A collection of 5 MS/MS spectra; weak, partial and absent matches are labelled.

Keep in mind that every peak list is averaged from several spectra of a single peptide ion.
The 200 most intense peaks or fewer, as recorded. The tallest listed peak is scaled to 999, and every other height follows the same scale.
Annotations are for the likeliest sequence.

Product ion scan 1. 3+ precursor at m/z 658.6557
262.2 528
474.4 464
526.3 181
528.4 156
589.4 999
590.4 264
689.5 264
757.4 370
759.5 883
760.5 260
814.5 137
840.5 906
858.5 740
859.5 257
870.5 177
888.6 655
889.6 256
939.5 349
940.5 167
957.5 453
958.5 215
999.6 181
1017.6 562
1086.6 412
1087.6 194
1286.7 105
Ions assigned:
* 262.2 = y2 +DK
* 474.4 = y4 +LV
* 589.4 = y5 +D
* 759.5 = y7 +AV
* 888.6 = y8 +E
* 1017.6 = y9 +E
* 757.4 = b6
* 858.5 = b7 +T
* 957.5 = b8 +V
* 1086.6 = b9 +E
* 1286.7 = b11 +EA
* 870.5 = y8-H2O
* 999.6 = y9-H2O
* 939.5 = b8-H2O
* 840.5 = b7-H2O or y15-H2O++
* 590.4 = y5 M+1
* 760.5 = y7 M+1
* 859.5 = b7 M+1
* 889.6 = y8 M+1
* 940.5 = b8-H2O M+1
* 958.5 = b8 M+1
* 1087.6 = b9 M+1
Hits:
* LYHPDMTVEEAVDLVDK [99%]
Chemical formula: C87H136N20O30S
Explained intensity: 93%

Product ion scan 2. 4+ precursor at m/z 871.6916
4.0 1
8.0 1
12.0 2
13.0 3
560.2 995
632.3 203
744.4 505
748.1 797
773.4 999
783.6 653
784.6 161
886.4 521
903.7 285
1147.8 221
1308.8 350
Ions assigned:
* 560.2 = y5
* 773.4 = y8 +AAA
* 886.4 = y9 +L
* 1308.8 = y13
* 748.1 = y14++ +W
* 783.6 = y15++ +A
* 744.4 = b7
* 903.7 = b17++
Hits:
* LAPEHPVPAAYADSWEALAWVVSHLAAAGDNVR [90%]
Chemical formula: C159H235N43O46
Explained intensity: 90%

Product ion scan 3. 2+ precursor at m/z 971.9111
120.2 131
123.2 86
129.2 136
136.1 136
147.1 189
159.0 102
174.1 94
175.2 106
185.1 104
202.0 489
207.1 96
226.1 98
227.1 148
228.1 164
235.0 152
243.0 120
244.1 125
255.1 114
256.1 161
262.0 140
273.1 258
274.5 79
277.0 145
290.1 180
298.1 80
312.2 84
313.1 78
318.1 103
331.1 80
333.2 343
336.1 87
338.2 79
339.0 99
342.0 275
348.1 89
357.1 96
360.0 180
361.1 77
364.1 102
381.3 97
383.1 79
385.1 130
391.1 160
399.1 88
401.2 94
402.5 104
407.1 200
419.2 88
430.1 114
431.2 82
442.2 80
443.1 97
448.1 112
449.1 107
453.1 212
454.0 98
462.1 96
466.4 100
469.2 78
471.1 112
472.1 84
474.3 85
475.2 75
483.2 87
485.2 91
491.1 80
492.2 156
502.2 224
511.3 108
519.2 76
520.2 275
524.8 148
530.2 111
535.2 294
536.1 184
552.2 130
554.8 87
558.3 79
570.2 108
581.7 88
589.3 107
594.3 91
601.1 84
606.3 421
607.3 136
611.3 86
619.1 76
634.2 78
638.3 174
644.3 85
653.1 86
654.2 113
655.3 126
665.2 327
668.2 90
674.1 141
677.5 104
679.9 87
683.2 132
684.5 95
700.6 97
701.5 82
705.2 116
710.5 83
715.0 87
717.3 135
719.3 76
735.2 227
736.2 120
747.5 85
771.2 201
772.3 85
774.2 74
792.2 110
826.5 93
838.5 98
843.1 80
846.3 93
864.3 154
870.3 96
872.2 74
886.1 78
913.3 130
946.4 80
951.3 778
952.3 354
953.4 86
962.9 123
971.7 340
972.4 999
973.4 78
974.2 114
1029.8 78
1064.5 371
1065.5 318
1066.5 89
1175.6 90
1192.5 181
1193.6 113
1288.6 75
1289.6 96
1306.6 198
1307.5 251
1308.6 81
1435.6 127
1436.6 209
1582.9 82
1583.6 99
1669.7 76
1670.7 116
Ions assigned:
* 147.1 = y1 +K
* 262.0 = y2 +D
* 333.2 = y3 +A
* 448.1 = y4 +D
* 535.2 = y5 +S
* 606.3 = y6 +A
* 735.2 = y7 +E
* 864.3 = y8 +E
* 951.3 = y9 +S
* 1064.5 = y10 +L
* 1192.5 = y11 +Q
* 1307.5 = y12 +N[+0.9840]
* 1436.6 = y13 +E
* 1583.6 = y14 +F
* 1670.7 = y15 +S
* 202.0 = b2 +NS
* 273.1 = b3 +A
* 244.1 = y2-H2O
* 430.1 = y4-H2O
* 717.3 = y7-H2O
* 846.3 = y8-H2O
* 1289.6 = y12-H2O
* 185.1 = b2-NH3
* 255.1 = b3-H2O
* 256.1 = b3-NH3
* 342.0 = b4-H2O
* 619.1 = b6-NH3
* 174.1 = a2
* 962.9 = p-H2O++
* 607.3 = y6 M+1
* 736.2 = y7 M+1
* 952.3 = y9 M+1
* 1065.5 = y10 M+1
* 1193.6 = y11 M+1
* 1308.6 = y12 M+1
Hits:
* NSASFEN[+0.9840]QLSEEASDADK [70%]
* NSASFENQ[+0.9840]LSEEASDADK [30%]
The doubt is over which residue is modified.

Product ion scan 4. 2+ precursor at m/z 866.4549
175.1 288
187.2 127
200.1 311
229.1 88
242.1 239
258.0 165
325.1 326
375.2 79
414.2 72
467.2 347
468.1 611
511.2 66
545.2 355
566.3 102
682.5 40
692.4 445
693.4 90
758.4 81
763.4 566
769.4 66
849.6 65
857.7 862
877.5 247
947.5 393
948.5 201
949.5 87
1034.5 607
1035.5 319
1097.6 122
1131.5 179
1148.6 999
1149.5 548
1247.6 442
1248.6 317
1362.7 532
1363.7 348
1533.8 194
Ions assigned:
* 175.1 = y1 +R
* 545.2 = y4 +LQE
* 692.4 = y5 +F
* 763.4 = y6 +A
* 947.5 = y8 +AL
* 1034.5 = y9 +S
* 1148.6 = y10 +N
* 1247.6 = y11 +V
* 1362.7 = y12 +D
* 200.1 = b2 +QA
* 414.2 = y3-H2O
* 1131.5 = y10-NH3
* 467.2 = b5-H2O
* 468.1 = b5-NH3
* 566.3 = b6-H2O
* 229.1 = a3
* 758.4 = y14-H2O++ or y14-NH3++
* 857.7 = p-H2O++
* 693.4 = y5 M+1
* 948.5 = y8 M+1
* 1035.5 = y9 M+1
* 1149.5 = y10 M+1
* 1248.6 = y11 M+1
* 1363.7 = y12 M+1
Hits:
* QAGLDVNSALAFLQER [99%]
Chemical formula: C75H122N22O25
Explained intensity: 83%

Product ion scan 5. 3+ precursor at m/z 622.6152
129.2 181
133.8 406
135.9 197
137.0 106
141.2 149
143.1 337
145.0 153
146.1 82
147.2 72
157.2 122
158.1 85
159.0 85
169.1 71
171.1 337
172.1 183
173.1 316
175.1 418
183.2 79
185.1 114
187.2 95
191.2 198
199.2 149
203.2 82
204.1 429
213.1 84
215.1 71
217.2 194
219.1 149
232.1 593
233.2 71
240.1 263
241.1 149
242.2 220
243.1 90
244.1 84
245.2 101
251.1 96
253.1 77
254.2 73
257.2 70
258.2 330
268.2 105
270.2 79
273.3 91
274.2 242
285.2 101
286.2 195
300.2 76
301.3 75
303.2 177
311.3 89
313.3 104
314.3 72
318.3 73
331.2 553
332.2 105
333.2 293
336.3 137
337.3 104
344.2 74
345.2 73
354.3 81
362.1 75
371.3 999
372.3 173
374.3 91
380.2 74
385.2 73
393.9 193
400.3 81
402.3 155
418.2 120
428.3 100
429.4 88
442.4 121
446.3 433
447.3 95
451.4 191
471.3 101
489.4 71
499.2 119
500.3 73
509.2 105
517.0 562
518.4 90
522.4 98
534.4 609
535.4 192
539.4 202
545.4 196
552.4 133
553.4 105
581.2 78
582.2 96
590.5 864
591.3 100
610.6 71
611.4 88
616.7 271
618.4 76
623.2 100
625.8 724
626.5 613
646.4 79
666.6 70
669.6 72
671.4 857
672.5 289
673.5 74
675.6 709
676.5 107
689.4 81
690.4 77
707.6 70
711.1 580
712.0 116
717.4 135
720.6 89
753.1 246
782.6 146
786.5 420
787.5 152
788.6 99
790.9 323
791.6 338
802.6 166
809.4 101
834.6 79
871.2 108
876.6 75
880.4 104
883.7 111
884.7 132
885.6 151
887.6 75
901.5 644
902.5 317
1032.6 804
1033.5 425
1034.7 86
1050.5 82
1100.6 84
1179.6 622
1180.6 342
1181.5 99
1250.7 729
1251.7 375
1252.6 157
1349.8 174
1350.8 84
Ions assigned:
* 175.1 = y1 +R
* 274.2 = y2 +V
* 371.3 = y3 +P
* 534.4 = y4 +Y
* 671.4 = y5 +H
* 336.3 = y5++
* 786.5 = y6 +D
* 901.5 = y7 +D
* 1032.6 = y8 +M
* 517.0 = y8++
* 1179.6 = y9 +F
* 590.5 = y9++
* 1250.7 = y10 +A
* 625.8 = y10++
* 1349.8 = y11 +V
* 675.6 = y11++
* 711.1 = y12++ +A
* 790.9 = y13++ +C[+57.0215]
* 173.1 = b2 +N[+0.9840]G
* 286.2 = b3 +L
* 446.3 = b4 +C[+57.0215]
* 834.6 = b8
* 157.2 = y1-H2O
* 257.2 = y2-NH3
* 354.3 = y3-NH3
* 428.3 = b4-H2O
* 258.2 = a3
* 393.9 = y6++ or y9+++
* 372.3 = y3 M+1
* 447.3 = b4 M+1
* 535.4 = y4 M+1
* 672.5 = y5 M+1
* 787.5 = y6 M+1
* 902.5 = y7 M+1
* 1033.5 = y8 M+1
* 1180.6 = y9 M+1
* 1251.7 = y10 M+1
* 1350.8 = y11 M+1
Hits:
* N[+0.9840]GLC[+57.0215]AVAFMDDHYPVR [99%]
Chemical formula: C81H120N22O25S2
Explained intensity: 49%

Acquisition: Organism of origin: Zea mays. Ion dissociation was performed by HCD. Fragments were measured at unit resolution, so match them within 0.5 m/z.